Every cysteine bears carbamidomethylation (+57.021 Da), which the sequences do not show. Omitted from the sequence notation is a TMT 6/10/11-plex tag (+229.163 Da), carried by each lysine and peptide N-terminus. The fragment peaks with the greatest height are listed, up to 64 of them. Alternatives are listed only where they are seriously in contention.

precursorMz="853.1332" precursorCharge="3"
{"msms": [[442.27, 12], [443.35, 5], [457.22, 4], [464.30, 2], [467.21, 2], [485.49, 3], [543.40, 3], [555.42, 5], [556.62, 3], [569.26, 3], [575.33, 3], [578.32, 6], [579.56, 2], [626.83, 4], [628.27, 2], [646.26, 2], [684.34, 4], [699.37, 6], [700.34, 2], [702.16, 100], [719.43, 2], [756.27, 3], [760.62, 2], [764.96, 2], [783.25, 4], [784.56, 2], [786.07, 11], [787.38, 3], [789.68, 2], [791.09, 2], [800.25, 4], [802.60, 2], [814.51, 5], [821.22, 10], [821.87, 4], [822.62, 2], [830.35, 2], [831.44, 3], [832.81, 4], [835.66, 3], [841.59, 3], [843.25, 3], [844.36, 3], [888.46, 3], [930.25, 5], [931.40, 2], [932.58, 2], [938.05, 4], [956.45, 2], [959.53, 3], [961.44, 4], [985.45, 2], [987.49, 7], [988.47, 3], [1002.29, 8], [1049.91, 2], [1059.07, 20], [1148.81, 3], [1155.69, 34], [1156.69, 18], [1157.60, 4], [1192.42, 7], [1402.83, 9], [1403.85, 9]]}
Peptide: AVDLAGSSGPAPPPGDGVVELPAVR
Probability: 99%
PTMs: only the fixed ones
Molecular formula: C110[13C]4H186N29[15N]O36
Monoisotopic mass: 2556.3751 Da
Mass error: +1.1 ppm
Intensity explained: 58%
Cleavages seen: 9 of 24
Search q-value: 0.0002
Protein match: Uncharacterized protein (PAPYR_1397, A0ABQ8UVR7)
Position in protein: 817-841
Residues whose order the peaks leave open: A1-L4, G6-S8, P10-A11, P13-V19, P22-R25
Explained peaks:
442.27	y4
443.35	y4 13C
555.42	y5
626.83	b12++
628.27	b4
684.34	y6
699.37	b5
700.34	b5 13C
702.16	y14++
786.07	y16++
814.51	y17++
987.49	b9
988.47	b9 13C
1155.69	b11
1156.69	b11 13C
1402.83	y14
1403.85	y14 13C

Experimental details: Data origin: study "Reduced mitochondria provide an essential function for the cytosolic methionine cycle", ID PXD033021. The sample under study is from Paratrimastix pyriformis. Sample details: material: cells; tmt channels: differential centrifugation subcellular fractions (LOPIT). Cleaved with trypsin. Instrument = Orbitrap Fusion; fragmentation = CID. Fragment tolerance: 0.5 m/z.